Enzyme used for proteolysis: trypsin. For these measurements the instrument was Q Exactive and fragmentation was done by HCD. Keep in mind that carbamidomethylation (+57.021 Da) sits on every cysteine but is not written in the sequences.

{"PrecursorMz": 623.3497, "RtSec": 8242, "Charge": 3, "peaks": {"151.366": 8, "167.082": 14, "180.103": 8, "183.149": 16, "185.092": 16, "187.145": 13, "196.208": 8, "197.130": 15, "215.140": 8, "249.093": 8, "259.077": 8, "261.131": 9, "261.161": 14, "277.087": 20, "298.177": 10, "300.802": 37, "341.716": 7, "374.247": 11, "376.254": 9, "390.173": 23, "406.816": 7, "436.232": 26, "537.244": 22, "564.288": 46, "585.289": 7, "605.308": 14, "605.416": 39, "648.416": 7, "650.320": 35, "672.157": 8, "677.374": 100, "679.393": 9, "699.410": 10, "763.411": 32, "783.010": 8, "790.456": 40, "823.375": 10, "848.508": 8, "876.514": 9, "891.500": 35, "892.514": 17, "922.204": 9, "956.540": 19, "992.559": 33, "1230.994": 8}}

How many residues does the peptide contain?
15 residues.

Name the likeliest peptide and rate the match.
M[Oxidation]ELFLLLTTILQNFR - 0.99

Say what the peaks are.
  187.15 LT-CO internal
  197.13 LT-H2O internal
  215.14 LT internal
  249.09 a2
  259.08 b2-H2O
  261.16 LF internal
  277.09 b2
  374.25 LFL internal
  390.17 b3
  436.23 y3
  537.24 b4
  564.29 y4
  650.32 b5
  677.37 y5
  699.41 b6-CH4SO
  763.41 b6
  790.46 y6
  891.50 y7
  992.56 y8

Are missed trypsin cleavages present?
None.

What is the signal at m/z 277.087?
m/z 277.087 is assigned as b2, that is, the first 2 residues (ME), charge 1+.